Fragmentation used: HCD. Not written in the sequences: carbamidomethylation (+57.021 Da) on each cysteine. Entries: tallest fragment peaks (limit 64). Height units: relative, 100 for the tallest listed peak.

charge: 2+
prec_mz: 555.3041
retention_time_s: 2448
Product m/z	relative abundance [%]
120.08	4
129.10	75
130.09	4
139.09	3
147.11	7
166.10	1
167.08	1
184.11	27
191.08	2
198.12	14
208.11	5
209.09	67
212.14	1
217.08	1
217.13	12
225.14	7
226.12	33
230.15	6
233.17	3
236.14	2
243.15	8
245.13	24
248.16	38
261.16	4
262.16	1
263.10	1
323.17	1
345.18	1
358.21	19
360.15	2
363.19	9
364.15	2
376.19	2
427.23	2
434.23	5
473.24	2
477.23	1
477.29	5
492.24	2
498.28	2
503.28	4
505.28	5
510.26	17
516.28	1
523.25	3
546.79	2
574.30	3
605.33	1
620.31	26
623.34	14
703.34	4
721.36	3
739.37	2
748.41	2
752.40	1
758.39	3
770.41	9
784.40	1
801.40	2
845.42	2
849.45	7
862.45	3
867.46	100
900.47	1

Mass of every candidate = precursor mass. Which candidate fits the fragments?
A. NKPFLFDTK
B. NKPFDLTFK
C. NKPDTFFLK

The answer is A, NKPFLFDTK. Ion types: b and y; matched: 11 for A, 7 for B and 7 for C.

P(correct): 0.99
Annotated peaks:
867.46 y7
129.10 y1-H2O
248.16 y2
226.12 b2-NH3
620.31 internal PFLFD
245.13 internal PF
358.21 internal PFL
510.26 y4
623.34 y5
217.13 internal PF-CO
363.19 y3
770.41 y6
243.15 b2
147.11 y1
225.14 b2-H2O
849.45 y7-H2O
230.15 y2-H2O
434.23 y7 2+
505.28 internal PFLF
130.09 y1-NH3
120.08 immonium F
261.16 internal FL
233.17 internal FL-CO
721.36 internal PFLFDT
862.45 b7
523.25 internal FLFD
492.24 y4-H2O
376.19 internal LFD
498.28 y8 2+
364.15 internal FDT
845.42 b7-NH3
546.79 precursor-NH3 2+
217.08 internal DT
605.33 y5-H2O
345.18 y3-H2O
263.10 internal FD
752.40 y6-H2O
477.23 internal LFDT
323.17 b3-NH3